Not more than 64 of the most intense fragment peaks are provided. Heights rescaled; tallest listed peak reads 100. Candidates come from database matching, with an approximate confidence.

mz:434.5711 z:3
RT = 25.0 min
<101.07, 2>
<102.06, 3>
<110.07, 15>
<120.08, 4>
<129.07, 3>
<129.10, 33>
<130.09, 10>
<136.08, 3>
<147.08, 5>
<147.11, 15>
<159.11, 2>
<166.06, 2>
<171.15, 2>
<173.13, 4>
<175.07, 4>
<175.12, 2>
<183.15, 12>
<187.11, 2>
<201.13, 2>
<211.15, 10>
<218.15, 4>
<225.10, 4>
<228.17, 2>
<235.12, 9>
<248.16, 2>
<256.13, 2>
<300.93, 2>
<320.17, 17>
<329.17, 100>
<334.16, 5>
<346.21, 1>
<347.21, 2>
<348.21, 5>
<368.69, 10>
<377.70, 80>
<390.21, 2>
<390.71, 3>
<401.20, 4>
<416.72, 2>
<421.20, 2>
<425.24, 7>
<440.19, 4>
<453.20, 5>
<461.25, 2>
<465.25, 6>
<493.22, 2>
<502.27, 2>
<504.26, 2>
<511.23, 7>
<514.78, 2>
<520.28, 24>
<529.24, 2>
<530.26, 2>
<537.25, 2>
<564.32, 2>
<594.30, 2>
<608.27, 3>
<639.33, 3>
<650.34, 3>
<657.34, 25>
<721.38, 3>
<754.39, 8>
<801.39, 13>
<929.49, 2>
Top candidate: SSVVKPNNEATR
Certainty: strong
Other candidates: n/a
PTMs: none
Elemental formula: C53H92N18O20
Calculated monoisotopic mass: 1300.6735 Da
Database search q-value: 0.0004
Protein match: Large ribosomal subunit protein uL30 (rpmD, A0AB35G0S4)
Location: 33-44
Order not fixed by the main ion series: P6-E9, A10-T11
Explained peaks: 175.12 (y1), 347.21 (y3), 801.39 (y7), 401.20 (y7 2+), 929.49 (y8), 465.25 (y8 2+), 514.78 (y9 2+), 564.32 (y10 2+), 175.07 (b2), 256.13 (b3-H2O), 147.08 (a2), 102.06 (immonium E)

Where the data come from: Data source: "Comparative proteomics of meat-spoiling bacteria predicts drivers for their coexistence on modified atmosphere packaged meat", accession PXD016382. Recorded for this sample: material: bacterial cells; medium: meat simulation medium; time: exponential growth phase. The protease here was trypsin. Instrument and fragmentation method: Q Exactive HF-X, HCD.